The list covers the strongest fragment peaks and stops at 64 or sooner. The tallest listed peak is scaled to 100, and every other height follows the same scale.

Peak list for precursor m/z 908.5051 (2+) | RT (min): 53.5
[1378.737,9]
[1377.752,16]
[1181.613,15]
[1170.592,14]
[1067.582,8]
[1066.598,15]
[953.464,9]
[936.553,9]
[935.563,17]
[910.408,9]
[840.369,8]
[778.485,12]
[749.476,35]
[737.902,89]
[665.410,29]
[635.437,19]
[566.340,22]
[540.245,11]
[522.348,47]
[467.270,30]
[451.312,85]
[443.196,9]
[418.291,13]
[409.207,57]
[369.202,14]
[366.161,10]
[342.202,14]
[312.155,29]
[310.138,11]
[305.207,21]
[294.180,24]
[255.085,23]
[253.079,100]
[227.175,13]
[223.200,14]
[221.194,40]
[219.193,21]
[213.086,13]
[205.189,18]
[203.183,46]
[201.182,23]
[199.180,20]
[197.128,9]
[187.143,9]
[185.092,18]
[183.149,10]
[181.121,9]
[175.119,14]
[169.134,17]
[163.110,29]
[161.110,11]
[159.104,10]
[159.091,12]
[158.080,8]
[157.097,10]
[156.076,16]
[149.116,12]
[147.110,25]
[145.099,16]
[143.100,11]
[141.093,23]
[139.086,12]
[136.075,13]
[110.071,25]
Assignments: 159.091 (immonium W), 199.180 (a2), 227.175 (b2), 294.180 (PPV internal), 310.138 (DPP internal), 312.155 (PVD internal), 342.202 (b3), 409.207 (DPPV internal), 443.196 (PVDM internal), 451.312 (y1), 522.348 (y2), 540.245 (PPVDM internal), 635.437 (y3), 737.902 (y10++), 749.476 (y4), 935.563 (y5), 1066.598 (y6), 1181.613 (y7), 1377.752 (y9)
Sequences that fit:
* ILDPPVDMWNLAK[+304.2054] | 0.99
Elemental formula: C77[13C]7H134N19[15N]O22S; Explained intensity: 39%; Backbone bonds with an ion: 10 of 12; Protein: Variable lymphocyte receptor C (C7M84_002343, A0A423TR60); Location: 463-475; Taxon: Penaeus vannamei; Measured neutral mass: 1814.996 Da; Residues the ladder does not order: P5-V6

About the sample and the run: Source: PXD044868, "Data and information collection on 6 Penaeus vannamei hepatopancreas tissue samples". Sampled organism(s): Penaeus vannamei. For digestion, trypsin was used. MS/MS acquired on Q Exactive HF.